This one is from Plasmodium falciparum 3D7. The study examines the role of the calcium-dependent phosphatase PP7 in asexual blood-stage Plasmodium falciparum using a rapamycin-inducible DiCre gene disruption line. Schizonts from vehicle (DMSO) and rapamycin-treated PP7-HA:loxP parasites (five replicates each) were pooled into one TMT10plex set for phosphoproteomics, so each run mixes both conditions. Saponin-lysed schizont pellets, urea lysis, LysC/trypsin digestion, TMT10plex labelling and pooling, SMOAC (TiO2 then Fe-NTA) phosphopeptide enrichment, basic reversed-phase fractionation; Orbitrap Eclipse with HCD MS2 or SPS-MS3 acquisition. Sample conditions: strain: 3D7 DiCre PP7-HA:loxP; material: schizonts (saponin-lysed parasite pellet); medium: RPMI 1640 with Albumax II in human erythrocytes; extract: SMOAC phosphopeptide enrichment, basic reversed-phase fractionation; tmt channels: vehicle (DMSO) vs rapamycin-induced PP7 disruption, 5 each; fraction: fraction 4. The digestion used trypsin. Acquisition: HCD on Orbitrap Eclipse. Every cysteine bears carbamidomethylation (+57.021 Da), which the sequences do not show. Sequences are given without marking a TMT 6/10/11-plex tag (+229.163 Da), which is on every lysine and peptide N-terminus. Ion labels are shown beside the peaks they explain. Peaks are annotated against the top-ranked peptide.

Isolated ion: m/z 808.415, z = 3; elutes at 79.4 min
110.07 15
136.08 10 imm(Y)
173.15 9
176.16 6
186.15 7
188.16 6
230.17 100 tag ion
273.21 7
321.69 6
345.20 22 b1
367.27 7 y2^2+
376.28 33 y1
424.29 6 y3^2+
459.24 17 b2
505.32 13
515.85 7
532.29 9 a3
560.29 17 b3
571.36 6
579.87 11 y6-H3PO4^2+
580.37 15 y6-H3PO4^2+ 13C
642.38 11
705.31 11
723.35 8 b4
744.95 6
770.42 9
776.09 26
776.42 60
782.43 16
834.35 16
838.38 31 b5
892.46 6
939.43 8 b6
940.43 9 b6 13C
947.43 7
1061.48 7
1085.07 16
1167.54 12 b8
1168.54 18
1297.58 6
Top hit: DNTYDTLDELS[Phospho]NKK
Match probability: 0.99
Mods: phosphorylation on S11; Elemental formula: C93[13C]12H171N21[15N]3O38P; Matched intensity: 52%; Bond coverage: 10 of 13; Source protein: RAVE complex protein Rav1 C-terminal domain-containing protein (PF3D7_0804500, A0A143ZZV5); Neutral mass: 2422.223 Da; Order not fixed by the main ion series: L7-D8, E9-S11